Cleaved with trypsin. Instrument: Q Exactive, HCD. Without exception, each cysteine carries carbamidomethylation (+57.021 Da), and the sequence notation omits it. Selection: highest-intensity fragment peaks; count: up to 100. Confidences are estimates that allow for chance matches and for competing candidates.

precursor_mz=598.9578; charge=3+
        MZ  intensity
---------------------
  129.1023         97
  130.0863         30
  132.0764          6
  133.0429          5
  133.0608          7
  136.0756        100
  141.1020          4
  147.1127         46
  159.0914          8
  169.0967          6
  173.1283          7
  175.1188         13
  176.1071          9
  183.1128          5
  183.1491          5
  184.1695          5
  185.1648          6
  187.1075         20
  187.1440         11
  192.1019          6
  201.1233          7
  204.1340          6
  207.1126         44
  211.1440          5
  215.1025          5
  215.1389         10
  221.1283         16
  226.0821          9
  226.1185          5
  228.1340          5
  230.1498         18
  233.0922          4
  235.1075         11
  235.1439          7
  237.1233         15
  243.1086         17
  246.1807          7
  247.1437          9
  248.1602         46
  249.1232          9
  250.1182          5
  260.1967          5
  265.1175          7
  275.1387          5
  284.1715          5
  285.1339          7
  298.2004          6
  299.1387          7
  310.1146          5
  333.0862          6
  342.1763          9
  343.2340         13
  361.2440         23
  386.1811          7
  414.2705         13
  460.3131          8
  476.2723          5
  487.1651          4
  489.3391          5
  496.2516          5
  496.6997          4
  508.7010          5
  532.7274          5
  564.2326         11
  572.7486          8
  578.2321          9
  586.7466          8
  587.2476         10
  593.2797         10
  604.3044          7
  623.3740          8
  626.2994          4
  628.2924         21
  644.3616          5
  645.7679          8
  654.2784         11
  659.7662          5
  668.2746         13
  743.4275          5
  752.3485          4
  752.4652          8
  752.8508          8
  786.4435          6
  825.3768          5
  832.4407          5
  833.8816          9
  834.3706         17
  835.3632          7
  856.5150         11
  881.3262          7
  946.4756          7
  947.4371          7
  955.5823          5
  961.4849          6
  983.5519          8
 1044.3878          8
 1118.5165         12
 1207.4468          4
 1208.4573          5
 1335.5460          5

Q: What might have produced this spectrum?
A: KYTFHGDCYYVLTK
Conf.: firm, 99%

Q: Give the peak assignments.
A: 129.1023 -> y1-H2O, 130.0863 -> y1-NH3, 133.0429 -> imm(C(cam)), 136.0756 -> imm(Y), 147.1127 -> y1, 230.1498 -> y2-H2O, 248.1602 -> y2, 275.1387 -> b2-NH3, 310.1146 -> int. HGD, 333.0862 -> int. GDC, 343.2340 -> y3-H2O, 361.2440 -> y3, 386.1811 -> int. TFH, 460.3131 -> y4, 487.1651 -> int. CYY, 496.6997 -> b8-NH3(2+), 578.2321 -> b9-NH3(2+), 586.7466 -> b9(2+), 587.2476 -> b9(2+) 13C, 593.2797 -> precursor-NH3(3+), 623.3740 -> y5, 628.2924 -> y10(2+), 659.7662 -> b10-NH3(2+), 668.2746 -> b10(2+), 752.3485 -> y12(2+), 786.4435 -> y6, 833.8816 -> y13(2+), 946.4756 -> y7, 1118.5165 -> y9, 1335.5460 -> b10

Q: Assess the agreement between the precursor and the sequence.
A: Calculated m/z 598.9555 implies an error of +3.8 ppm.

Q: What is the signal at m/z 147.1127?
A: Ion: y1. m/z: 147.1127. Corresponds to the last residue (K), charge 1+.